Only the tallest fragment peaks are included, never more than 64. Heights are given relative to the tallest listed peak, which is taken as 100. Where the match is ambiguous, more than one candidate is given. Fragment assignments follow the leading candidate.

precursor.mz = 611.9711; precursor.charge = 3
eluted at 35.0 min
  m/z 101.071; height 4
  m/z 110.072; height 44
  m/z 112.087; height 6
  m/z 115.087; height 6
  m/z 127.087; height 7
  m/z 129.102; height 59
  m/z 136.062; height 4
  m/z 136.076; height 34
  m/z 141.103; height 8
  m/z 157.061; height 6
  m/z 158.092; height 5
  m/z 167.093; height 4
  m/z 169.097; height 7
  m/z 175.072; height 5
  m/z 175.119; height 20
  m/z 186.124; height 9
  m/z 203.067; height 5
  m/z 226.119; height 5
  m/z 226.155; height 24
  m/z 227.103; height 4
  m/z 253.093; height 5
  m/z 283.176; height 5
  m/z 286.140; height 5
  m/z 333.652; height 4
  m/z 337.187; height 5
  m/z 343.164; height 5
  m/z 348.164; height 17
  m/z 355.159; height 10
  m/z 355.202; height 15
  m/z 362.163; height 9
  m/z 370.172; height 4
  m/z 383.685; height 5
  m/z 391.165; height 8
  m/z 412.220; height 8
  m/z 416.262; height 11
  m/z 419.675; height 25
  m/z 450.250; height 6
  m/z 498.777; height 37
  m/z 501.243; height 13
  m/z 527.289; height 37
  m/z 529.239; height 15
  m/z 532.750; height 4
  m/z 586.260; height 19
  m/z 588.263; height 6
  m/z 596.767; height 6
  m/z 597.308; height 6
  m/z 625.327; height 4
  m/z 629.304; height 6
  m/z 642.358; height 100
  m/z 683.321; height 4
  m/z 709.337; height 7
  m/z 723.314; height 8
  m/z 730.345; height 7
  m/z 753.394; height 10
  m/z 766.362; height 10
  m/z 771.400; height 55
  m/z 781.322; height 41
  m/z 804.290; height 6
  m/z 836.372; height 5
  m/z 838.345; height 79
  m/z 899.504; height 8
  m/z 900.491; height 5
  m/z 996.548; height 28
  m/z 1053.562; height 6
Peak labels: 642.358 is y5 | 838.345 is b7 | 771.400 is y6 | 110.072 is Imm-H | 498.777 is y8++ | 527.289 is y4-H2O | 996.548 is y8 | 419.675 is b7++ | 226.155 is internal PK | 175.119 is y1 | 586.260 is b5 | 529.239 is b4 | 501.243 is a4 | 416.262 is y3 | 355.159 is internal PEQ | 753.394 is y6-H2O | 362.163 is b6++ | 723.314 is b6 | 899.504 is y7 | 709.337 is y12-NH3++ | 588.263 is b10-NH3++ | 450.250 is y7++ | 596.767 is b10++ | 112.087 is Imm-R-NH3 | 253.093 is internal HD | 158.092 is y1-NH3 | 227.103 is internal EP | 625.327 is y5-NH3 | 101.071 is Imm-Q
Assignment: (cam)-RGEEGHDPKEPEQLR (toss-up, 60%) / RGE(cam)EGHDPKEPEQLR (long shot, 5%) / RGEE(cam)GHDPKEPEQLR (long shot, 5%)
Localization is not certain.
Precursor neutral mass: 1832.891 Da

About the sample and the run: Organisms in this study: Escherichia coli and Homo sapiens. The digest was prepared with trypsin. Tandem mass spectra were obtained by HCD.